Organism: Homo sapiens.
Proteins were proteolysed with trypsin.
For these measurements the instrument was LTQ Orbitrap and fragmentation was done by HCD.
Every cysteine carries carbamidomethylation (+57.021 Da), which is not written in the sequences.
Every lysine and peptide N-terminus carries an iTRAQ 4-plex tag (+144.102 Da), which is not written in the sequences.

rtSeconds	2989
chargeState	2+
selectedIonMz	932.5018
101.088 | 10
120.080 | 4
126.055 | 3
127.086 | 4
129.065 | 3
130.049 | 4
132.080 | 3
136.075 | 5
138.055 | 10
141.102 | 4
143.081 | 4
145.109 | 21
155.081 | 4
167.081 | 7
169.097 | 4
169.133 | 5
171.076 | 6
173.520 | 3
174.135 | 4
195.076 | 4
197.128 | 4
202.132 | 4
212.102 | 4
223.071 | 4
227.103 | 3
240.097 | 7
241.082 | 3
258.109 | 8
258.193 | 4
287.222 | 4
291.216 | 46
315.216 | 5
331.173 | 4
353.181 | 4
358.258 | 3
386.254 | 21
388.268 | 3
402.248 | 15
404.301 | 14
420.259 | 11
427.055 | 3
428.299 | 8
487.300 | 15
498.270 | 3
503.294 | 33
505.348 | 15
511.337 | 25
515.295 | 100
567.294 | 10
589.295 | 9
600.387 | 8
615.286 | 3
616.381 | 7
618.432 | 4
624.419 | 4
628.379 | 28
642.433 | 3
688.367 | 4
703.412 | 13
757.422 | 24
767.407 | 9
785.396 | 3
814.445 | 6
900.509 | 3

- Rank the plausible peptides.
  1) LQEIEGPSVSIM[Oxidation]EK | 99%

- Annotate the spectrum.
  291.216 → y1
420.259 → y2
567.294 → y3
767.407 → y5
258.193 → b1
386.254 → b2
515.295 → b3
628.379 → b4
757.422 → b5
814.445 → b6
402.248 → y2-18
503.294 → y3-64
616.381 → y4-64
703.412 → y5-64
498.270 → b3-17
358.258 → a2
487.300 → a3
600.387 → a4
900.509 → prec-64^2+
127.086 → GP-28 internal
155.081 → GP internal
240.097 → QE-18 internal
258.109 → QE internal
145.109 → intact tag

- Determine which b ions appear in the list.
  b1, b2, b3, b4, b5 and b6.

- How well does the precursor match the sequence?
  Error in ppm: -0.7 (calculated m/z 932.5024).

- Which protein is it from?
  Collagen alpha-1(XIV) chain (COL14A1, Q05707), residues 991 to 1004.

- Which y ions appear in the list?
  y1, y2, y3 and y5.